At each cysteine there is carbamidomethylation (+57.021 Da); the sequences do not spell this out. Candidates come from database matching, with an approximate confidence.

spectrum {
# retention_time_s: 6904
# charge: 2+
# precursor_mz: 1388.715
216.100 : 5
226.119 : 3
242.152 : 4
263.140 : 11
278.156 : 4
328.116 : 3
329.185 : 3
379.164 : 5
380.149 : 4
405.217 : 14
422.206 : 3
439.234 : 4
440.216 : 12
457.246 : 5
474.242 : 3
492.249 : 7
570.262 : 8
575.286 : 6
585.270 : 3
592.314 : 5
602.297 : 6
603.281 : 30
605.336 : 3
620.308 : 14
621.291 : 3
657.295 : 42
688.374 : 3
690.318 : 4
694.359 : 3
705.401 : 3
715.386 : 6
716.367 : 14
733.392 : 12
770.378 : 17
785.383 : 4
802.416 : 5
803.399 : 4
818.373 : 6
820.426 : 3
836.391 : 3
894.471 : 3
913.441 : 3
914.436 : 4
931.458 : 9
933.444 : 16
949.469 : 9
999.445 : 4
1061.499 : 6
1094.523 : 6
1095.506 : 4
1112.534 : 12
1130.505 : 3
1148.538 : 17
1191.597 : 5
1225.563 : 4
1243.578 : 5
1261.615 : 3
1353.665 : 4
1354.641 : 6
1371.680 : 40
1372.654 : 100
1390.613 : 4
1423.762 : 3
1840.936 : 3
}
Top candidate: VTPDDAPQISDTIMTALLTVFASNAGK
Probability: 60%
Could also be: LQSQLNEPVYDNLRSQQPDFTRK 10%; something else 30%
More than one sequence is compatible with the scan.
Assignments under the best match:
y7 694.359
y9 894.471
b13 1353.665
y14 1423.762

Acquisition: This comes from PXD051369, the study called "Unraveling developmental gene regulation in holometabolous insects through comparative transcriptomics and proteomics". The specimen is from Bombyx mori. Sample details: material: whole animal; time: egg, freshly laid (white); stage: egg. The peptides result from digestion with trypsin. Acquired on Orbitrap Exploris 480 with HCD.